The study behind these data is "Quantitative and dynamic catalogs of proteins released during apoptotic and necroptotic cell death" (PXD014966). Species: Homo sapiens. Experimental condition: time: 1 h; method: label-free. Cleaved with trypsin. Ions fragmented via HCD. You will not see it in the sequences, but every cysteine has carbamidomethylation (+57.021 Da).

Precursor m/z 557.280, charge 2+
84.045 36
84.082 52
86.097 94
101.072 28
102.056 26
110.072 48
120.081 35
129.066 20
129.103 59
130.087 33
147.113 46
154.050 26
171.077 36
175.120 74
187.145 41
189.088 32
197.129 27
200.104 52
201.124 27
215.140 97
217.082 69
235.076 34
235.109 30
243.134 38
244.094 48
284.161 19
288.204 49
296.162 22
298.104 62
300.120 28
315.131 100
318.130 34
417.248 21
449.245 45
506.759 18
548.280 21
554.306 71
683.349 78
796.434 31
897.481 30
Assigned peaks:
175.12 y1
288.20 y2
417.25 y3
554.31 y4
683.35 y5
796.43 y6
897.48 y7
449.25 y7²⁺
506.76 y8²⁺
217.08 b2
318.13 b3
300.12 b3-H2O
189.09 a2
548.28 p-H2O²⁺
187.15 internal-TL-CO
197.13 internal-TL-H2O
215.14 internal-TL
243.13 internal-LE
84.05 imm(E-H2O)
86.10 imm(L/I)
102.06 imm(E)
110.07 imm(H)
Peptide matches:
1) TDTLEHELR [confident]
Modified residues: none; Calculated monoisotopic mass: 1112.5462 Da; Bond coverage: 8 of 8; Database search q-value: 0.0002; Source protein: Tax1-binding protein 1 (TAX1BP1, Q86VP1); Protein positions: 424-432; Protein's organism: Homo sapiens; Observed mass: 1112.545 Da